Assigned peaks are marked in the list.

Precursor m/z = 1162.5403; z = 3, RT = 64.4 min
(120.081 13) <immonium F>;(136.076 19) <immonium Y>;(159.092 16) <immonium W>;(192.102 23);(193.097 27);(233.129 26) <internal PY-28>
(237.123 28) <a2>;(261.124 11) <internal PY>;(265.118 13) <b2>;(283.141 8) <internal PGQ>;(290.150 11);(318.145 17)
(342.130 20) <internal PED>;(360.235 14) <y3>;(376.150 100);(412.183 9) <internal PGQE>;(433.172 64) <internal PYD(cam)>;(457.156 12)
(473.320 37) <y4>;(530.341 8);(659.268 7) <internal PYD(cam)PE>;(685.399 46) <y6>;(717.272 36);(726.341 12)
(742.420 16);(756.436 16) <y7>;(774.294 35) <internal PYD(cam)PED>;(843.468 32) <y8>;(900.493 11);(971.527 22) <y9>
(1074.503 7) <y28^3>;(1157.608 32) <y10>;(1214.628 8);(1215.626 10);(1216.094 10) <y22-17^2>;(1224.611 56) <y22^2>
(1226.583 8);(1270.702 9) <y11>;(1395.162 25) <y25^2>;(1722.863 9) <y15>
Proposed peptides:
1) YTPYD(cam)PEDPGQETNVSMSFIWQSAPDIGRK (less likely)
Precursor neutral mass: 3484.599 Da

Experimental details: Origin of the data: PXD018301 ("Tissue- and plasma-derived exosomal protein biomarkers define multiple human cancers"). The study covers Homo sapiens and Mus musculus. The sample: strain: AsPC-1 (pancreatic cancer cell line); material: exosomes from cell culture supernatant; extract: sequential ultracentrifugation, tryptic digest. Proteins were cut into peptides with trypsin. Fragmented by HCD.